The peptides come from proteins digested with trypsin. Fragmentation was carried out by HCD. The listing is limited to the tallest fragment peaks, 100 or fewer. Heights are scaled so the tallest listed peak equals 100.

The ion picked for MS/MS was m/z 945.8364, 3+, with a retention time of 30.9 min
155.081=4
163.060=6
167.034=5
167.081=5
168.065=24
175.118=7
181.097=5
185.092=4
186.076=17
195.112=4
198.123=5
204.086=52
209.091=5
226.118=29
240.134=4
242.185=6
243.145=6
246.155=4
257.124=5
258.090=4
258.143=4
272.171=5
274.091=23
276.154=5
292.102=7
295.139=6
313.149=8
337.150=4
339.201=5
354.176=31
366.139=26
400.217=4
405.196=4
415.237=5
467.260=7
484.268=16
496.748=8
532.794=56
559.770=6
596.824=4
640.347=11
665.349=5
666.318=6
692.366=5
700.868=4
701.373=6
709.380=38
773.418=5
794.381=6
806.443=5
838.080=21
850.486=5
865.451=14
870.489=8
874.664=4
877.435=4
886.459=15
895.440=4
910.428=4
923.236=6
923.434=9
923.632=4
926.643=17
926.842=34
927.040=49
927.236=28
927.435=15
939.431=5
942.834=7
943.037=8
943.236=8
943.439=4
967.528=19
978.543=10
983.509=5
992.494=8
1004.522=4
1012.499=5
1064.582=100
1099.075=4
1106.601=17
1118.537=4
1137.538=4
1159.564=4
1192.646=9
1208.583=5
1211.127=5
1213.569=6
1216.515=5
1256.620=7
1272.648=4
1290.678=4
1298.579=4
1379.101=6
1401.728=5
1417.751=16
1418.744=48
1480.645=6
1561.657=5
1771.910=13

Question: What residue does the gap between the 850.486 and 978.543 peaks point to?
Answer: Gap 128.057: glutamine (Q), residue mass 128.059.

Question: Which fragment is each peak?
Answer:
m/z 175.118: y1 +R
m/z 246.155: y2 +A
m/z 773.418: y7
m/z 967.528: y9 +PP
m/z 484.268: y9^2
m/z 1064.582: y10 +P
m/z 532.794: y10^2
m/z 1192.646: y11 +Q
m/z 596.824: y11^2
m/z 1417.751: y13 +PQ
m/z 709.380: y13^2
m/z 865.451: y16^2 +PSQ
m/z 1211.127: y22^2
m/z 415.237: b3 +(ac)-MLK
m/z 640.347: b5 +PQ
m/z 850.486: b7 +PL
m/z 978.543: b8 +Q
m/z 1106.601: b9 +Q
m/z 1290.678: b11 +PS
m/z 1418.744: b12 +Q
m/z 1771.910: b15 +PQQ
m/z 886.459: b15^2
m/z 983.509: b17^2 +PP
m/z 700.868: b12-H2O^2
m/z 295.139: int QPS-H2O
m/z 313.149: int QPS
m/z 339.201: int QPL
m/z 354.176: int QQP
m/z 467.260: int QPLQ
m/z 666.318: int PSQPQQ
m/z 692.366: int PQPLQQ
m/z 701.373: b12-H2O^2 13C

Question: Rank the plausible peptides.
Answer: {"(ac)-MLKPQPLQQPSQPQQPPPTQQAVAR": "almost certain, 99%"}

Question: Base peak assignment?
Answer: m/z 1064.582 is assigned as y10, that is, the last 10 residues (PPPTQQAVAR), charge 1+.

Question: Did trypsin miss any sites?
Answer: No.

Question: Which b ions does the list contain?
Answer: b3, b5, b7, b8, b9, b11, b12, b15 and b17.

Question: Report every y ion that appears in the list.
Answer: y1, y2, y7, y9, y10, y11, y13, y16 and y22.